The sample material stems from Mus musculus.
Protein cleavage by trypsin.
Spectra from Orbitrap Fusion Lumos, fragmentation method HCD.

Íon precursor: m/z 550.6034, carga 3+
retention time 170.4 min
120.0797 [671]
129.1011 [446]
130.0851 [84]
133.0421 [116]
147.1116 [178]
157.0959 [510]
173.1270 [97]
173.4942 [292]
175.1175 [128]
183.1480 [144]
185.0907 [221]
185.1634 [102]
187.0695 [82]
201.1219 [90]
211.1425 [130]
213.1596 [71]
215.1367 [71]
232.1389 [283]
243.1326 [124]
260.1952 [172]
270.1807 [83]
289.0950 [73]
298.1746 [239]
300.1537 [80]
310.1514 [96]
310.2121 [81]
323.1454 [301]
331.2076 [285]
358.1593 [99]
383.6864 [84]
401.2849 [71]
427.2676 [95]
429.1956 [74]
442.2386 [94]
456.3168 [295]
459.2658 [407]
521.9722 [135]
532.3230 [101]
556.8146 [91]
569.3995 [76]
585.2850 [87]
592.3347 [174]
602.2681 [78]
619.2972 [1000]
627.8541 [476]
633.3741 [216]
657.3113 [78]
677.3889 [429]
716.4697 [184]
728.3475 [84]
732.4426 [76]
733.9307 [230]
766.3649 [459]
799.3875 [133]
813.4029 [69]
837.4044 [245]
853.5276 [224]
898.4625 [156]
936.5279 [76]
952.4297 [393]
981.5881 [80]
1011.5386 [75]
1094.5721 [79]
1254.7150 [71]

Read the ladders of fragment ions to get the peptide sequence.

Charge 3+ and m/z 550.6034 put the neutral mass of the precursor at 1648.788 Da.

Take water plus a proton (19.018) as the start and read the y series from the C-terminus:
y1 175.1175: +156.0997 = R
y2 232.1389: +57.0214 = G
y3 331.2076: +99.0687 = V
y4 459.2658: +128.0582 = Q
y5 619.2972: +160.0314 = C(+57.02)
y6 766.3649: +147.0677 = F
y7 837.4044: +71.0395 = A
y8 952.4297: +115.0253 = D
Delta (MH+ - last y): 697.37 = a gap, not read here

The b series goes from the N-terminus, and its starting value is a proton (1.007):
b? 157.0959: +156.0886 = a gap that could be R, or G + V
b? 270.1807: +113.0848 = L/I
b? 585.2850: +315.1043 = a gap that could be E + W
b? 813.4029: +228.1179 = a gap that could be D + L/I, or E + V

b 585.2850 plus y 952.4297 differs from the neutral mass plus two protons by 113.09 = L/I

Together the steps give [156.0886 Da]L[315.1043 Da]LDAFC(cam)QVGR, with each open stretch written as its mass. I and L are not distinguished.

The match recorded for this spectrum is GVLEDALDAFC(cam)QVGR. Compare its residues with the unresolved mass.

GV weighs 156.090, for the gap of 156.0886.
EDA weighs 315.107, for the gap of 315.1043.
Total: 1648.788 Da calculated, 1648.788 Da from the precursor.

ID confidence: 99%
Peak identities: 175.1175 (y1); 232.1389 (y2); 331.2076 (y3); 459.2658 (y4); 619.2972 (y5); 310.1514 (y5 2+); 766.3649 (y6); 383.6864 (y6 2+); 837.4044 (y7); 952.4297 (y8); 157.0959 (b2); 270.1807 (b3); 585.2850 (b6); 813.4029 (b8); 442.2386 (y4-NH3); 602.2681 (y5-NH3); 129.1011 (a2); 185.1634 (int VL-CO); 187.0695 (int DA); 213.1596 (int VL); 215.1367 (int LE-CO); 243.1326 (int LE); 289.0950 (int C(cam)Q); 300.1537 (int DAL); 358.1593 (int LED); 429.1956 (int LEDA); 120.0797 (F immonium); 133.0421 (C(cam) immonium)
Probable second peptide in the scan: SPLVAAMQHFLPVLK/3 at m/z 550.99, with 147.1116 (y1); 185.0907 (b2); 260.1952 (y2); 298.1746 (b3); 456.3168 (y4); 569.3995 (y5); 716.4697 (y6); 853.5276 (y7); 981.5881 (y8)